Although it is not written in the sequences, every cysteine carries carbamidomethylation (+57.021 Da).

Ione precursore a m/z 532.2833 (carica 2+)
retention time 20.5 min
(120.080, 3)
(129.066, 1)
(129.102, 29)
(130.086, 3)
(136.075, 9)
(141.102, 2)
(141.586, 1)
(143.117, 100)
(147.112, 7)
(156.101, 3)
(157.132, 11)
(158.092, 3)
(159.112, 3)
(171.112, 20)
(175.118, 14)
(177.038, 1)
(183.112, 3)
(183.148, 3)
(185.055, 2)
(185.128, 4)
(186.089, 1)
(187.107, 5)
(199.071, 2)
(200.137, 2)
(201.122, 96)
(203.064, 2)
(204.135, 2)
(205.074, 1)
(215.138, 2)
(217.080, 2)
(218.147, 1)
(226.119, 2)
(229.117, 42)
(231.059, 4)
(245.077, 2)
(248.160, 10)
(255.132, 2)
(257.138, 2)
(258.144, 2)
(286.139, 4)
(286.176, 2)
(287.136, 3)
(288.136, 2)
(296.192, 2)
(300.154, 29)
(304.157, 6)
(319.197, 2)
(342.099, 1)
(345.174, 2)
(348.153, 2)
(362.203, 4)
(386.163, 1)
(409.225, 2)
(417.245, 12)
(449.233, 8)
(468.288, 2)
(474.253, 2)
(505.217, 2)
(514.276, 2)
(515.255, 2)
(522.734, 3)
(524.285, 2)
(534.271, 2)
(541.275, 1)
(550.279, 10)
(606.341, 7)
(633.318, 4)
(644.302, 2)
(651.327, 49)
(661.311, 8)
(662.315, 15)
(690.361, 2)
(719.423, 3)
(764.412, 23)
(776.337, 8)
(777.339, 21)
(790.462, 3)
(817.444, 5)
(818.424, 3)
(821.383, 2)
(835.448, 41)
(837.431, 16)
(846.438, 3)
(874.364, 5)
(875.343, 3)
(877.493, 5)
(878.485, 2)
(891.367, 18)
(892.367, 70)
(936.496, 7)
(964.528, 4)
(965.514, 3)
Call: DIAITTSNTK
Match confidence: secure, 99%
Also possible: none in contention
Modified residues: none; Chemical formula: C44H78N12O18; Theoretical neutral mass: 1062.5557 Da; Share of listed intensity explained: 44%; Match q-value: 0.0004; Source protein: ATPase family AAA domain-containing protein 3 (atad-3, Q20748); Residues: 327-336; Precursor neutral mass: 1062.552 Da
Identified fragments: 129.10 is y(1)-H2O, 130.09 is y(1)-NH3, 147.11 is y(1), 201.12 is a(2), 229.12 is b(2), 248.16 is y(2), 286.18 is int(AIT), 300.15 is b(3), 345.17 is y(3)-NH3, 362.20 is y(3), 409.23 is y(8)-H2O++, 449.23 is y(4), 550.28 is y(5), 633.32 is y(6)-H2O, 651.33 is y(6), 764.41 is y(7), 817.44 is y(8)-H2O, 818.42 is y(8)-NH3, 835.45 is y(8)

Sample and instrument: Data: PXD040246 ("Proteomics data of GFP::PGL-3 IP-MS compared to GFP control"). Organism: Caenorhabditis elegans. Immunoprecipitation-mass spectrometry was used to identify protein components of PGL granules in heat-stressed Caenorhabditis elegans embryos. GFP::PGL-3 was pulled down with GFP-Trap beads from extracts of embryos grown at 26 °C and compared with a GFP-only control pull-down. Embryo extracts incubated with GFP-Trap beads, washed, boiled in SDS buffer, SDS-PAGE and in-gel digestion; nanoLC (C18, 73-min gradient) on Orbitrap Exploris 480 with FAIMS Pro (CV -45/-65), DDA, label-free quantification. The sample: material: embryos; treatment: heat stress (26 °C); extract: GFP-Trap immunoprecipitation. enzyme=trypsin. Tandem mass spectra were obtained on Orbitrap Exploris 480 by means of HCD fragmentation.